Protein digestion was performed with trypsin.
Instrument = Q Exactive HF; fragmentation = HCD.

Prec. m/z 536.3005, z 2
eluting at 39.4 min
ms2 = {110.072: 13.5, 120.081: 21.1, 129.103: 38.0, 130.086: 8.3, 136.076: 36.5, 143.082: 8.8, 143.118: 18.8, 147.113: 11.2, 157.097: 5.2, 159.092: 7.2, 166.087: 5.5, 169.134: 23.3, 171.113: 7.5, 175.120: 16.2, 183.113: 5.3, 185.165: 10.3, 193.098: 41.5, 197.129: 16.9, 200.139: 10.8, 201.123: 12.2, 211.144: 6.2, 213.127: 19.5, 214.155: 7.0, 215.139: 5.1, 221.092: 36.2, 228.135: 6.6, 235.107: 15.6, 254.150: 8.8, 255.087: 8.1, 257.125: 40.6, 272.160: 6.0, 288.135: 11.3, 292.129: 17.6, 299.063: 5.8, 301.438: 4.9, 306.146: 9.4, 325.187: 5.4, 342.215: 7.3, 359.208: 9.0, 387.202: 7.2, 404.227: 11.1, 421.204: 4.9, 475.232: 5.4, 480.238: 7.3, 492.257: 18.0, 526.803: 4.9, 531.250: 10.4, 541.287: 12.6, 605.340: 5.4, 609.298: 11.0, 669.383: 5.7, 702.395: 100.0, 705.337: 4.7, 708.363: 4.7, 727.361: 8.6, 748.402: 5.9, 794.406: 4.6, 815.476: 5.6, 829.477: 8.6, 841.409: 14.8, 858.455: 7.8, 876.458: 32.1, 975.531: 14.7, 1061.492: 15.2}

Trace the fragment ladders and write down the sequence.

The precursor appears at m/z 536.3005 with charge 2+; its neutral mass is 1070.586 Da.

Take water plus a proton (19.018) as the start and read the y series from the C-terminus:
y1 175.120: +156.102 = R
y(n) 492.257: +317.137 = a gap that fits M + W (order open)
y(n) 605.340: +113.083 = L/I
y(n) 702.395: +97.055 = P
y(n) 815.476: +113.081 = L/I
Last y ion to MH+: 256.12 = tentatively Q + Q

b series, reading in from the N-terminus, initial value a proton (1.007):
b2 143.082: +142.075 = tentatively A + A
b3 257.125: +114.043 = N

The steps fix {142.075}NLPL{317.137}R, where a mass stands for residues that they leave open. L stands for leucine or isoleucine, which have the same mass.

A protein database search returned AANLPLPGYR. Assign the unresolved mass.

- AA: calculated 142.074, observed 142.075
- PGY: calculated 317.138, observed 317.137
The peptide's calculated mass is 1070.587 Da.

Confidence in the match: confident, 99%
Matched peaks:
136.076: imm Y
143.082: b2
175.120: y1
257.125: b3
325.187: internal NLP
475.232: y4-NH3
492.257: y4
605.340: y5
702.395: y6
815.476: y7
Another precursor seems to contribute: GYAVGVGYNWHTQR, charge 3, m/z 536.59; its peaks: b2 221.092, b3 292.129, y3 404.227, y4 541.287, y5 727.361, y6 841.409, y8 1061.492